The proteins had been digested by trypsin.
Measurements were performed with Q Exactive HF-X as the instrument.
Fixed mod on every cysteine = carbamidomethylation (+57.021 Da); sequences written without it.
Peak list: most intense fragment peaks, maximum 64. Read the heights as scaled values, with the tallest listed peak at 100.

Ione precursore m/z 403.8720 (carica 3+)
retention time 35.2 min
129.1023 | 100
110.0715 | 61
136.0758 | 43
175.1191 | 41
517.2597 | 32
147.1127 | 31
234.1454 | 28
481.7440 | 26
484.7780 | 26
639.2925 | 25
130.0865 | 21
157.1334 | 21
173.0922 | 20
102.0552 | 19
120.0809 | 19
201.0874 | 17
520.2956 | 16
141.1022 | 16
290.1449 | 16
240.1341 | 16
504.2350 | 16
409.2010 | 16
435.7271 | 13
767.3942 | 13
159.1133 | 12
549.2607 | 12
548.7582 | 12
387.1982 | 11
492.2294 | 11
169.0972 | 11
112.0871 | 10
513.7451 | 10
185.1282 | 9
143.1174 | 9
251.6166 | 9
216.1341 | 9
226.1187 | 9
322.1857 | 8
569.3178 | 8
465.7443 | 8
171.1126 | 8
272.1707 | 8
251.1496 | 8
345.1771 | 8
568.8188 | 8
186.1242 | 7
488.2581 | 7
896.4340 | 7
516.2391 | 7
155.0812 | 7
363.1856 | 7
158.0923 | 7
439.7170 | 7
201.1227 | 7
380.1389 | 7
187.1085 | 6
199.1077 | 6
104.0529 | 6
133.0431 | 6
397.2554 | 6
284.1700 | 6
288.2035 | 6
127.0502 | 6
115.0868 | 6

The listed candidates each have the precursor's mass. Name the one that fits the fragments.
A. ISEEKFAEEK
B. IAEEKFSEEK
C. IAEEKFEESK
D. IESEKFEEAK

Candidate C. Matches (b and y ions) = 3 for A, 7 for B, 9 for C and 2 for D.

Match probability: 0.99
Marked peaks: 102.06 immonium E | 120.08 immonium F | 129.10 y1-H2O | 130.09 y1-NH3 | 147.11 y1 | 157.13 a2 | 173.09 y3-H2O^2 | 185.13 b2 | 216.13 y2-H2O | 234.15 y2 | 345.18 y3-H2O | 363.19 y3 | 439.72 y7-H2O^2 | 492.23 y4 | 504.24 y8-H2O^2 | 548.76 y9^2 | 549.26 y9^2 isotope | 639.29 y5 | 767.39 y6 | 896.43 y7